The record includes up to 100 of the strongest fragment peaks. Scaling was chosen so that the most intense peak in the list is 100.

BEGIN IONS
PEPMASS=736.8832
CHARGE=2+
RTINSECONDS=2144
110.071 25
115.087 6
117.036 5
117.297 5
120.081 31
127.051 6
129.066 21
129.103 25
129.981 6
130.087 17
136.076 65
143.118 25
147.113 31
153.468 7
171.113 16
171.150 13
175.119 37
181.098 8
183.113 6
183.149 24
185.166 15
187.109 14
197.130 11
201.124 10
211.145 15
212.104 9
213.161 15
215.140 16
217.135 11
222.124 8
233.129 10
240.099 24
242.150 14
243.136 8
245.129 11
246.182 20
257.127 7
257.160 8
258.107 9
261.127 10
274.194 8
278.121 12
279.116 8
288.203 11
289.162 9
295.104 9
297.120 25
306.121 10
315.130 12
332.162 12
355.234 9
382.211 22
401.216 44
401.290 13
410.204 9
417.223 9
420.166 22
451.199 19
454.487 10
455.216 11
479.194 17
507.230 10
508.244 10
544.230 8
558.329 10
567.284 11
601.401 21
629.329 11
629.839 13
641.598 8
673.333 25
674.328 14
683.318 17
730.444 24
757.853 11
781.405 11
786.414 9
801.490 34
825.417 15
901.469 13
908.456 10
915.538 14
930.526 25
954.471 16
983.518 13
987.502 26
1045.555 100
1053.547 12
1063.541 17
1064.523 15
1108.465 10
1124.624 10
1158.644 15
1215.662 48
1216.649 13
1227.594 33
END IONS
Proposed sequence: EQGIDEAETVLLR
ID confidence: 0.99
Modifications: none; Monoisotopic mass: 1471.7518 Da; Explained intensity: 26%; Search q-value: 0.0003; From protein: Rhea, isoform B (rhea, Q9VSL8); Residues: 190-202; Protein's organism: Drosophila melanogaster; Measured neutral mass: 1471.752 Da; Order taken from the database: E1-Q2, T9-V10
Annotation: y9 at 1045.555; y11 at 1215.662; y1 at 175.119; y7 at 801.490; y8 at 930.526; b3-H2O at 297.120; b2-H2O at 240.099; y6 at 730.444; y5 at 601.401; y10 at 1158.644; y3 at 401.290; b3 at 315.130; y2 at 288.203; b4-H2O at 410.204; b2 at 258.107

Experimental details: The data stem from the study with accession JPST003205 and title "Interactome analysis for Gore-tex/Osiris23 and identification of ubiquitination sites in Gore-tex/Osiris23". Sample origin: Drosophila melanogaster. The study asks how the ER protein Gore-tex/Osiris23 (Gox) drives nanopore formation in Drosophila olfactory hair cuticle through ER-phagy and endocytosis. Affinity purification mass spectrometry of tagged Gox expressed in S2 cells was used to find interacting proteins, and a PTM analysis mapped Gox ubiquitination sites. Experimental condition: strain: Schneider 2 (S2) cells; material: cultured cells; medium: Sf-900II serum-free medium. Cleaved with trypsin.